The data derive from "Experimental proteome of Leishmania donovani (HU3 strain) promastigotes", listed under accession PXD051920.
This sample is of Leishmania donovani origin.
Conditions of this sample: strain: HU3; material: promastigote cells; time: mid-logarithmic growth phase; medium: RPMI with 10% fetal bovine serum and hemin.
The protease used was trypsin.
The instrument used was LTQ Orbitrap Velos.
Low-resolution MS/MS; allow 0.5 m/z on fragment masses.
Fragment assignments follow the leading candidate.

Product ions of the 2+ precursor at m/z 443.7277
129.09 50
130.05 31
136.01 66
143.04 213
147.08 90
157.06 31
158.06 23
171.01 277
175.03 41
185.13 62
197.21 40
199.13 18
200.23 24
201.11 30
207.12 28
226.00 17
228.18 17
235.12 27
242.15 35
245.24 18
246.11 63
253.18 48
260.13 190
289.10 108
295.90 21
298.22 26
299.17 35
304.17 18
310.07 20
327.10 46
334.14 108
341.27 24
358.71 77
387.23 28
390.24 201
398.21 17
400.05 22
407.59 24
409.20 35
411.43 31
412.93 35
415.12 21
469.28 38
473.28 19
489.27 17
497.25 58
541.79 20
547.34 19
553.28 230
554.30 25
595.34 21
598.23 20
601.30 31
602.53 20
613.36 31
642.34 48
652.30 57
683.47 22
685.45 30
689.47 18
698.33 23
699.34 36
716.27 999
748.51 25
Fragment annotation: 175.03 is y1, 289.10 is y2, 390.24 is y3, 553.28 is y4, 716.27 is y5, 171.01 is b2, 334.14 is b3, 497.25 is b4, 598.23 is b5, 157.06 is y1-H2O, 698.33 is y5-H2O, 143.04 is a2, 136.01 is immonium Y, 554.30 is y4 iso1
Sequences that fit: {"AVYYTNR": "high"}
Chemical formula: C40H59N11O12; Theoretical neutral mass: 885.4345 Da; Explained intensity: 58%; Bond coverage: 5 of 6; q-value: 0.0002; Neutral mass: 885.441 Da; Stretches of unproven order: A1-V2